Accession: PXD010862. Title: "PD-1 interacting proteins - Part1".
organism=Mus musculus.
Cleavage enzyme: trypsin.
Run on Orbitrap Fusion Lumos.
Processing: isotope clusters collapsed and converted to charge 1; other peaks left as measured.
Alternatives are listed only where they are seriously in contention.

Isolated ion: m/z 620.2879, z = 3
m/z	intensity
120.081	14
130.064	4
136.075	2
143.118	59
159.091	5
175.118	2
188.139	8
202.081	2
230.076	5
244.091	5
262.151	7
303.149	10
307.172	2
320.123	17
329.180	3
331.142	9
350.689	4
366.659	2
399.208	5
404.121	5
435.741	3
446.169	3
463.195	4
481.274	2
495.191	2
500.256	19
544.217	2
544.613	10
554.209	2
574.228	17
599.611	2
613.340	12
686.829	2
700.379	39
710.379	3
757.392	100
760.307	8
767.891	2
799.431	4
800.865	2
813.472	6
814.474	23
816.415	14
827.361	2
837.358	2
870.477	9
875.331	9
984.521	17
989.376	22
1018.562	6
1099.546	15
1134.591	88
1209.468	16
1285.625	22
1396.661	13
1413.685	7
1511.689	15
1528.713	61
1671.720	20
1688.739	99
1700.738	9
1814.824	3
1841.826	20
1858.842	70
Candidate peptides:
1. (cam)-IC(cam)DQWDNLGSLTHSR [85%]
Mods: carbamidomethylation on the N-terminus and carbamidomethylation on C2
Bonds covered: 14 of 14
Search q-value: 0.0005
Measured neutral mass: 1857.842 Da
Order not shown by the fragments: none
Fragment matches: 143.118 a1, 159.091 immonium W, 175.118 y1, 202.081 int DN-CO, 230.076 int DN, 244.091 int DQ, 262.151 y2, 303.149 a2, 307.172 y5++, 331.142 b2, 350.689 y6++, 399.208 y3, 404.121 int C(cam)DQ, 435.741 y8++, 446.169 b3, 500.256 y4, 544.217 int QWDN, 574.228 b4, 613.340 y5, 757.392 y7, 760.307 b5, 870.477 y8, 875.331 b6, 984.521 y9, 989.376 b7, 1099.546 y10, 1285.625 y11, 1396.661 y12-NH3, 1413.685 y12, 1511.689 y13-NH3, 1528.713 y13, 1671.720 y14-NH3, 1688.739 y14, 1858.842 precursor